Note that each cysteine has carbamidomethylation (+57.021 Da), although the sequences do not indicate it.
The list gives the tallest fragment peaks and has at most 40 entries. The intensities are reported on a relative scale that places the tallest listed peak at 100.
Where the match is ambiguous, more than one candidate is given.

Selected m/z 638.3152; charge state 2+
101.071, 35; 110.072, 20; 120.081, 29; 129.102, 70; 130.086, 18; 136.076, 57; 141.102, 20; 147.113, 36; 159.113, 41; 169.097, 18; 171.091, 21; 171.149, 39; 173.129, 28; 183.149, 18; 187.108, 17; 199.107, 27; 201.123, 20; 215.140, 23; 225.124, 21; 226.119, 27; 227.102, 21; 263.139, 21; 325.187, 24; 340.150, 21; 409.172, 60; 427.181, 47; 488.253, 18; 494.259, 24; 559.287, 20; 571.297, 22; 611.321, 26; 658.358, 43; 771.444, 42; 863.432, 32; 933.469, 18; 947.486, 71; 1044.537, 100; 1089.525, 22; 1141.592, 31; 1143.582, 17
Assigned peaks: 147.113 [y1]; 863.432 [y7]; 1089.525 [y9]; 187.108 [b2]; 129.102 [y1-H2O]; 130.086 [y1-NH3]; 169.097 [b2-H2O]; 159.113 [a2]; 120.081 [Imm-F]; 136.076 [Imm-Y]
Best match: SVPEFYSYVGK (90%)
Mods: none
Chemical formula: C61H86N12O18
Bond coverage: 3 of 10
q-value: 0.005

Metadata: Proteolytic enzyme: trypsin. Fragment m/z values are singly charged equivalents where a charge could be assigned, and as recorded otherwise.